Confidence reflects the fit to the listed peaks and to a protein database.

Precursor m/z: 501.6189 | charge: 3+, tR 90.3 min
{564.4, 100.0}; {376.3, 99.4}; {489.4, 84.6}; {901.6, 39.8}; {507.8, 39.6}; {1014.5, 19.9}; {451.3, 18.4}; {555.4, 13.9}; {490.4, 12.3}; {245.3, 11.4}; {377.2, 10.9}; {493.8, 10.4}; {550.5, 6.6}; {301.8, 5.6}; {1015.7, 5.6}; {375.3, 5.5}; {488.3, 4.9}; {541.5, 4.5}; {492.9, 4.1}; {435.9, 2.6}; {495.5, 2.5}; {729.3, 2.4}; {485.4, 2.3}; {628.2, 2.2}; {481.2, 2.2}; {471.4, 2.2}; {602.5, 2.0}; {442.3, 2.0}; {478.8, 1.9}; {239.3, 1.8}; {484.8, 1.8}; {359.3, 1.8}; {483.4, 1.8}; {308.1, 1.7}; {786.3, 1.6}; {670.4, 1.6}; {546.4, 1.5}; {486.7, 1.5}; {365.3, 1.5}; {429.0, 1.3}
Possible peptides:
1. THLEFTGDILK[TMT6plex] (confidence 99%)
PTMs: a TMT 6/10/11-plex tag on K11
Share of listed intensity explained: 88%
Backbone bonds with an ion: 6 of 10
Species: Paratrimastix pyriformis
Measured neutral mass: 1501.835 Da
Order not shown by the fragments: T1-E4, G7-D8
Assigned peaks:
- y1, 376.3
- y2, 489.4
- y2++, 245.3
- y3, 602.5
- y3++, 301.8
- b4, 481.2
- b5, 628.2
- b6, 729.3
- b8, 901.6
- b8++, 451.3
- b9, 1014.5
- b9++, 507.8
- b10++, 564.4
- y2-H2O, 471.4
- b10-H2O++, 555.4
- y1 isotope, 377.2
- y2 isotope, 490.4
- b9 isotope, 1015.7

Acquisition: The specimen is from Paratrimastix pyriformis. The sample: material: cells; tmt channels: differential centrifugation subcellular fractions (LOPIT). Proteins were digested with trypsin. Fragmentation by CID; spectra measured on Orbitrap Fusion. Fragment masses are of low resolution, good to about 0.5 m/z.